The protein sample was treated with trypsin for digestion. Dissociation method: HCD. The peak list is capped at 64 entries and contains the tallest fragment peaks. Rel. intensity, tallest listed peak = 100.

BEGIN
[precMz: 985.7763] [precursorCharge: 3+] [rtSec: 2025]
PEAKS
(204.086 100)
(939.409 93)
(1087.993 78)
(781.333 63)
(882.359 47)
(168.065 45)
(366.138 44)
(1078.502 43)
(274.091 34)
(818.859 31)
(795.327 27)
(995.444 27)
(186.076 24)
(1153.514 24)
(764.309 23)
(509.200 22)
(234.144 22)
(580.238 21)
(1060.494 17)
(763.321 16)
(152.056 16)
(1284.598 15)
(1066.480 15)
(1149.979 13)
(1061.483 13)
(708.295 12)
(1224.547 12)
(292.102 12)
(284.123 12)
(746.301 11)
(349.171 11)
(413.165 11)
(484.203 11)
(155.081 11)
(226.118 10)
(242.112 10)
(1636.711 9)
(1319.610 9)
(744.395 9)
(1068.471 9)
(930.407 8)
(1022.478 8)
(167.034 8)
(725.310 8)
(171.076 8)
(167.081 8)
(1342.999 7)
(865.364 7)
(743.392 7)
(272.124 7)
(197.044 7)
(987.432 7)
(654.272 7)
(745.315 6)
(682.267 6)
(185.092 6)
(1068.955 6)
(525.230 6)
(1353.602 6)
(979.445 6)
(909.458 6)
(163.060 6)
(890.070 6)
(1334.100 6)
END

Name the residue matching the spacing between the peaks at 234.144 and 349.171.
The peaks are 115.027 apart, matching aspartate (D) with residue mass 115.027.

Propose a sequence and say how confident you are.
TSTYDNVPSLPGSPGEEASALSSQAC(cam)DSK, 99%

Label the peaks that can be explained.
int. PG at 155.081, int. PS-H2O at 167.081, b2-H2O at 171.076, int. PS at 185.092, y2 at 234.144, int. PGS at 242.112, b3-H2O at 272.124, int. PGE at 284.123, y3 at 349.171, int. PGEE at 413.165, int. PGEEA at 484.203, y4 at 509.200, y10-NH3++ at 525.230, y5 at 580.238, a6 at 654.272, b6 at 682.267, y6 at 708.295, b7-H2O at 763.321, b7-NH3 at 764.309, b7 at 781.333, y7 at 795.327, y16++ at 818.859, y8 at 882.359, y19-H2O++ at 930.407, y19++ at 939.409, y20-NH3++ at 987.432, y9 at 995.444, b10-H2O at 1060.494, b10-NH3 at 1061.483, y10 at 1066.480, b10 at 1078.502, y22++ at 1087.993, y11 at 1153.514, y12 at 1224.547, b13 at 1319.610, y13 at 1353.602, y16 at 1636.711

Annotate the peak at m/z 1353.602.
That's y13 at m/z 1353.602, in other words the last 13 residues (EASALSSQACDSK), charge 1+.

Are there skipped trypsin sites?
There are none.

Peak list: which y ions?
y2, y3, y4, y5, y6, y7, y8, y9, y10, y11, y12, y13, y16, y19 and y22.

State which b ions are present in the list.
b6, b7, b10 and b13.